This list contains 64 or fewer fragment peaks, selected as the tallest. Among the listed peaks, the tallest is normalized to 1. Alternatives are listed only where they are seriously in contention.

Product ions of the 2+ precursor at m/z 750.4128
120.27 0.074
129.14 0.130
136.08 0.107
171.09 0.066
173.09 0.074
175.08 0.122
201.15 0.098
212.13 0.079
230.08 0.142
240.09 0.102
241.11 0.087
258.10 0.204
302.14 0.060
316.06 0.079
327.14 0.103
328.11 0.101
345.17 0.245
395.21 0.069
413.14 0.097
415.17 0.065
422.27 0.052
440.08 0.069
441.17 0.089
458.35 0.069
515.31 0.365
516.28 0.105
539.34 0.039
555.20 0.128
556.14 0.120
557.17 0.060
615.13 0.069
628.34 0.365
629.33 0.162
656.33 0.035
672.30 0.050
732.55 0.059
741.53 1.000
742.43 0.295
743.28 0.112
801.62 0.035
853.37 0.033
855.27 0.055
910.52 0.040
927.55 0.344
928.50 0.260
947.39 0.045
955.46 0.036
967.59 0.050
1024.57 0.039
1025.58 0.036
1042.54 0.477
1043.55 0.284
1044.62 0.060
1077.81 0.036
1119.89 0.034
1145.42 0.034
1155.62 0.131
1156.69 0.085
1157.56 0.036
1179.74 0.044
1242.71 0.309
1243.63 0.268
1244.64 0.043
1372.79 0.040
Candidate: QESIDWLLGLAVR [very strong, 99%]
Molecular formula: C68H110N18O20; Monoisotopic mass: 1498.8144 Da; Share of listed intensity explained: 53%; Measured neutral mass: 1498.811 Da; Residues whose order the peaks leave open: Q1-E2, S3-I4, W6-L7, G9-V12
Assignments:
175.08 y1
515.31 y5
628.34 y6
927.55 y8
1042.54 y9
1242.71 y11
258.10 b2
910.52 y8-NH3
240.09 b2-H2O
327.14 b3-H2O
440.08 b4-H2O
441.17 b4-NH3
555.20 b5-H2O
967.59 b8-H2O
230.08 a2
345.17 b3 or y3
1155.62 b10 or y10
516.28 y5 isotope
629.33 y6 isotope
928.50 y8 isotope
1043.55 y9 isotope
1243.63 y11 isotope

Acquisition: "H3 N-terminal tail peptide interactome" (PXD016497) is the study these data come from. Sample from Xenopus laevis. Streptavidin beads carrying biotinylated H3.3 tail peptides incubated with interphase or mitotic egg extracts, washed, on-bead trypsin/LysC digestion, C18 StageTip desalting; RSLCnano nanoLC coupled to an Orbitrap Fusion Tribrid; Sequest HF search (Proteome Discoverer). Sample details: material: egg extract; extract: biotinylated H3.3 N-terminal tail peptide pull-down, streptavidin beads. The digestion used trypsin. Fragmentation method: HCD. Fragment tolerance: 0.5 m/z.